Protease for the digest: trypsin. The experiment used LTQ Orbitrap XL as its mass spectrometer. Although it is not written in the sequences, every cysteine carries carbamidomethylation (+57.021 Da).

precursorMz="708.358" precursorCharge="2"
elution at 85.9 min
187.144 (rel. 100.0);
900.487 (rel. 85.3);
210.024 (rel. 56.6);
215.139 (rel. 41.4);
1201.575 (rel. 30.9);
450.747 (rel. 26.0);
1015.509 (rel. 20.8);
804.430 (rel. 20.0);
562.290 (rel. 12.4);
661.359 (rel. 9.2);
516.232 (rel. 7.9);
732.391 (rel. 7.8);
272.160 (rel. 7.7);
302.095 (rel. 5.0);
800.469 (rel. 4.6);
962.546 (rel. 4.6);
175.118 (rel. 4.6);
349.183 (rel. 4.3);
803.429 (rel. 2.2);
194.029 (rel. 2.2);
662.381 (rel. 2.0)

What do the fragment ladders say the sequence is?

From precursor m/z 708.358 and charge 2+, the neutral mass comes to 1414.701 Da.

Series: y; read from: C-terminus; start: water plus a proton (19.018):
y1 175.118: +156.100 = R
y3 349.183: +174.065 = possibly S + S
y5 562.290: +213.107 = a mass that would fit G + R, or N + V
y6 661.359: +99.069 = V
y7 732.391: +71.032 = A
y8 803.429: +71.038 = A
y9 900.487: +97.058 = P
y10 1015.509: +115.022 = D
y(n) 1201.575: +186.066 = a mass that would fit W, or A + D, or E + G
Last y ion to whole peptide (MH+): 214.13 = a mass that would fit L/I + T

Here is the b series, read from the N-terminus and starting from a proton (1.007):
b2 215.139: +214.132 = a mass that would fit L/I + T
b3 272.160: +57.021 = G
b5 516.232: +244.072 = a mass that would fit D + E, or M(+15.99) + P

Across the two ladders, b 272.160 to the complement of y 1015.509: 129.05 = E

Together the steps give [214.132]GEDPAAV[213.107][174.065]R, with each open stretch written as its mass.

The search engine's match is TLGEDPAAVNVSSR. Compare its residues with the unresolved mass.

Gap 214.132 -> TL (214.132)
Gap 213.107 -> NV (213.111)
Gap 174.065 -> SS (174.064)
The peptide's calculated mass is 1414.705 Da.

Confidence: near certain
Ion assignments:
175.118	y1
187.144	a2
215.139	b2
272.160	b3
302.095	int(GED)
349.183	y3
450.747	y9 2+
516.232	b5
562.290	y5
661.359	y6
732.391	y7
803.429	y8
900.487	y9
1015.509	y10
1201.575	y12